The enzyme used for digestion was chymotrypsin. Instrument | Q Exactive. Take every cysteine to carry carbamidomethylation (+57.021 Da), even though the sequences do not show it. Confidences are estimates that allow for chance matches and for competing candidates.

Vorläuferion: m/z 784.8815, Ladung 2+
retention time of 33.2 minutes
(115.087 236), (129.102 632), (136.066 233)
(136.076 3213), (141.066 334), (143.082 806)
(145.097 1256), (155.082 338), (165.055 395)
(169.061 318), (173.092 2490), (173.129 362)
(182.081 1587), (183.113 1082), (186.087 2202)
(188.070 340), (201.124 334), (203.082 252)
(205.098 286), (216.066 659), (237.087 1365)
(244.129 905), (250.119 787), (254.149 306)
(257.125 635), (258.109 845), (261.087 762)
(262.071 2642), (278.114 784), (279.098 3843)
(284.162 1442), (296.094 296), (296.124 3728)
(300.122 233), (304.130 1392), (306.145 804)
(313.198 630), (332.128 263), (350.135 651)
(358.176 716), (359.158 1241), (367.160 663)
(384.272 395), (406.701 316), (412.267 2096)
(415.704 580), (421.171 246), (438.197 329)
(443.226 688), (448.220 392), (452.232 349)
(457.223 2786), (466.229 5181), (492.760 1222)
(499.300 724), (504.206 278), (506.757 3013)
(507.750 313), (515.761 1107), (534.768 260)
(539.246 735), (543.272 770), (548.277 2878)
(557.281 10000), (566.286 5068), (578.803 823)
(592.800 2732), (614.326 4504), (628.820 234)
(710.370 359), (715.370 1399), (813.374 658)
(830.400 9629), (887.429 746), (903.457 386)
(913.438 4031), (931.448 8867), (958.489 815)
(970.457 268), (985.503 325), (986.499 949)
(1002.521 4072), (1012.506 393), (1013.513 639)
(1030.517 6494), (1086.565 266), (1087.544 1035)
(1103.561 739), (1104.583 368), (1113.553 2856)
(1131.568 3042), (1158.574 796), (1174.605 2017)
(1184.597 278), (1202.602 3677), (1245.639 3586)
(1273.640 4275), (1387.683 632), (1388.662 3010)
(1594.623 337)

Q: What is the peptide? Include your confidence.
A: RGVVSDTDTVTAANY
Confidence in the match: very strong

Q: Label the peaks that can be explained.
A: 115.087 internal-AA-CO, 136.076 imm Y, 143.082 internal-AA, 145.097 internal-TA-CO, 155.082 internal-TA-H2O, 173.092 internal-TA, 173.129 internal-TV-CO, 182.081 y1, 183.113 internal-TV-H2O, 186.087 internal-AN, 201.124 internal-TV, 244.129 internal-TAA, 257.125 internal-AAN, 278.114 y2-H2O, 279.098 y2-NH3, 296.124 y2, 313.198 b3, 350.135 y3-NH3, 367.160 y3, 384.272 a4, 406.701 b8-H2O^2, 412.267 b4, 415.704 b8^2, 421.171 y4-NH3, 438.197 y4, 457.223 b9-H2O^2, 466.229 b9^2, 499.300 b5, 506.757 b10-H2O^2, 515.761 b10^2, 539.246 y5, 557.281 b11-H2O^2, 566.286 b11^2, 592.800 b12-H2O^2, 614.326 b6, 715.370 b7, 813.374 b8-NH3, 830.400 b8, 903.457 a9, 913.438 b9-H2O, 931.448 b9, 1002.521 a10, 1012.506 b10-H2O, 1030.517 b10, 1113.553 b11-H2O, 1131.568 b11, 1174.605 a12, 1184.597 b12-H2O, 1202.602 b12, 1245.639 a13, 1273.640 b13, 1387.683 b14

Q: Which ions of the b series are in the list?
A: b3, b4, b5, b6, b7, b8, b9, b10, b11, b12, b13 and b14.

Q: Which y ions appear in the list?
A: y1, y2, y3, y4 and y5.